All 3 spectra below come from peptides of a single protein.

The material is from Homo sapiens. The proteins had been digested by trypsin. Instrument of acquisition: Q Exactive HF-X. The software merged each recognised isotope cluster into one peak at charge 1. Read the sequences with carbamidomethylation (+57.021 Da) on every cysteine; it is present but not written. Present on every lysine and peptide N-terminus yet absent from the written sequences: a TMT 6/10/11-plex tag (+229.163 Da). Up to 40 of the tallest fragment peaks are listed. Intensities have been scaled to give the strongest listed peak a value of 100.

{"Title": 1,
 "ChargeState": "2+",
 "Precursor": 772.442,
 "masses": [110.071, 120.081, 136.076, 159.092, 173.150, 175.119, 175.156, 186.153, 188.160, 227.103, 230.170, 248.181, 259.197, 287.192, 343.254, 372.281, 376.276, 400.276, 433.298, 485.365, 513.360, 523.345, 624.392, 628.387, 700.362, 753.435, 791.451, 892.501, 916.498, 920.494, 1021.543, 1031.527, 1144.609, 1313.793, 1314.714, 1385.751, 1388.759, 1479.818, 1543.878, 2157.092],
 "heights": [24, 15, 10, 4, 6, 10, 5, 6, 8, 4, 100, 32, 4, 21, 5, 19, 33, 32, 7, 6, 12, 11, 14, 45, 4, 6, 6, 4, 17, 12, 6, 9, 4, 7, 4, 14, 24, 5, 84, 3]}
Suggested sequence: GLIDYETFK
Confidence: very strong
Close rivals: -
Identified fragments:
ion	m/z
immonium F	120.08
immonium Y	136.08
tag ion	230.17
a1	259.20
b1	287.19
a2	372.28
y1	376.28
b2	400.28
a3	485.37
b3	513.36
y2	523.35
y3	624.39
b4	628.39
y4	753.44
b5	791.45
a6	892.50
y5	916.50
b6	920.49
b7	1021.54
y6	1031.53
y7	1144.61
precursor	1543.88

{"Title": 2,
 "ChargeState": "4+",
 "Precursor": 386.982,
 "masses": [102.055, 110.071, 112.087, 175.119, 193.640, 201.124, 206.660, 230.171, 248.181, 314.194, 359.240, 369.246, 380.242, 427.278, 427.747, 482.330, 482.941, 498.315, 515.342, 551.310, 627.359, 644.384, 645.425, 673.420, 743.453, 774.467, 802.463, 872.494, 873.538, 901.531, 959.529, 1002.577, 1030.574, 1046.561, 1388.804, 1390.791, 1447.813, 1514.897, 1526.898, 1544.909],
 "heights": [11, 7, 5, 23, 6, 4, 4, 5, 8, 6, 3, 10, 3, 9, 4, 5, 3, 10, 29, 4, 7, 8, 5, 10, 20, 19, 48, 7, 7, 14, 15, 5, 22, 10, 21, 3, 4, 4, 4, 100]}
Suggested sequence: RLSSEVEALRR
Confidence: very strong
Close rivals: -
Identified fragments:
ion	m/z
immonium E	102.06
immonium R-NH3	112.09
y1	175.12
b1 2+	193.64
internal LS	201.12
tag ion	230.17
y2-NH3	314.19
y3-NH3	427.28
y7-H2O 2+	427.75
b2-NH3	482.33
y4-NH3	498.32
y4	515.34
b8 2+	551.31
y5-NH3	627.36
y5	644.38
a4	645.43
b4	673.42
y6	743.45
a5	774.47
b5	802.46
y7	872.49
a6	873.54
b6	901.53
y8	959.53
a7	1002.58
b7	1030.57
y9	1046.56
precursor	1544.91

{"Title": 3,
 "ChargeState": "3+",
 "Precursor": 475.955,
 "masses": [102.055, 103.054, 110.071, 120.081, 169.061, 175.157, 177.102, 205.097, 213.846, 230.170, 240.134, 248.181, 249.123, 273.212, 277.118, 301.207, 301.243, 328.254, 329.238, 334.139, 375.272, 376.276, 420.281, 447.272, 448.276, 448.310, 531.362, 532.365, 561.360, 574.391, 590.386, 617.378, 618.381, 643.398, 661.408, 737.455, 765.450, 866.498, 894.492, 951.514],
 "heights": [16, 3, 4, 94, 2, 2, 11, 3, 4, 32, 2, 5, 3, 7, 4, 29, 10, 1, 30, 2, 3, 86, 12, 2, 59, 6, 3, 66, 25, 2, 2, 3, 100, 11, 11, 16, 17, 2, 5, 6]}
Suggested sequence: AFIGFEGVK
Confidence: very strong
Close rivals: -
Identified fragments:
ion	m/z
immonium E	102.06
immonium F	120.08
internal GF-CO	177.10
internal GF	205.10
tag ion	230.17
internal FE-CO	249.12
a1	273.21
internal FE	277.12
b1	301.21
internal GFE	334.14
y1	376.28
a2	420.28
b2	448.28
y3	532.37
b3	561.36
a4	590.39
b4	618.38
y4-H2O	643.40
y4	661.41
a5	737.46
b5	765.45
a6	866.50
b6	894.49
b7	951.51

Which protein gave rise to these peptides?
Desmoplakin (DSP, P15924).